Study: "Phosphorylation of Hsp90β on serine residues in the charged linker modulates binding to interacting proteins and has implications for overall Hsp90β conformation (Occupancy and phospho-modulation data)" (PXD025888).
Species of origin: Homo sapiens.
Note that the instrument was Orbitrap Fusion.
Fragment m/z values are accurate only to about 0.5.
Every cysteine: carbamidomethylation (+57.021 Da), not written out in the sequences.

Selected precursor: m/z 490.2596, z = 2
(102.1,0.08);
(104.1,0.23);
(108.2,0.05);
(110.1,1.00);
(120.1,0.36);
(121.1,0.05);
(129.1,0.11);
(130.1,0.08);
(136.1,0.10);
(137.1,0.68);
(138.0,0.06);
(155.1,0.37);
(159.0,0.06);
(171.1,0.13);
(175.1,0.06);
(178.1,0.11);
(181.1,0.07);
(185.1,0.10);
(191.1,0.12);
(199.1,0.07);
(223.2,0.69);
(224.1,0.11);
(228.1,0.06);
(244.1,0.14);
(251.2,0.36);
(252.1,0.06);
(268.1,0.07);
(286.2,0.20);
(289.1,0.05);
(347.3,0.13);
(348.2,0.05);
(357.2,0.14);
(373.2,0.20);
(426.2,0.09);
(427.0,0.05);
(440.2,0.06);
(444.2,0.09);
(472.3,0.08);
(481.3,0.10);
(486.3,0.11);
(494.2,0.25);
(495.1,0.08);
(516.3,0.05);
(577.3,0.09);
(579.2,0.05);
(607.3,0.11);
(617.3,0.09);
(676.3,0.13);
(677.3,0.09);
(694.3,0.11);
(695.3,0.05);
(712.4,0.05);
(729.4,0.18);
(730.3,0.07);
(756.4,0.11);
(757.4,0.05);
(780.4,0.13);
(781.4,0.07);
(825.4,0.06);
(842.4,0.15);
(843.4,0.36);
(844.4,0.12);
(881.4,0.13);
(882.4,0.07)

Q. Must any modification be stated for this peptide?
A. Reportable modification: yes; a heavy SILAC label on K8.

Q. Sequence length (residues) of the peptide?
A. 8 amino acid residues.

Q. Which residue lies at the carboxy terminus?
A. That is lysine (K).

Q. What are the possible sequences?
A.
1. HINELSMK(+8), 99%

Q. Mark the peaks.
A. Imm-M at 104.1, y1-H2O at 137.1, y1 at 155.1, a2 at 223.2, b2 at 251.2, y2-H2O at 268.1, y2 at 286.2, b3-H2O at 347.3, y3 at 373.2, prec-H2O++ at 481.3, y4 at 486.3, b4 at 494.2, b4 isotope at 495.1, b5 at 607.3, b6-H2O at 676.3, b6 at 694.3, b6 isotope at 695.3, y6-NH3 at 712.4, y6 at 729.4, y6 isotope at 730.3, y7 at 842.4

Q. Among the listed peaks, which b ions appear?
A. b2, b4, b5 and b6.

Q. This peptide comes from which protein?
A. TBC1 domain family member 15 (TBC1D15, Q8TC07), residues 590 to 597.

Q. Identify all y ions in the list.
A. y1, y2, y3, y4, y6 and y7.

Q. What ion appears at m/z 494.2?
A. The peak at m/z 494.2 is the ion b4, which here means the first 4 residues (HINE), charge 1+.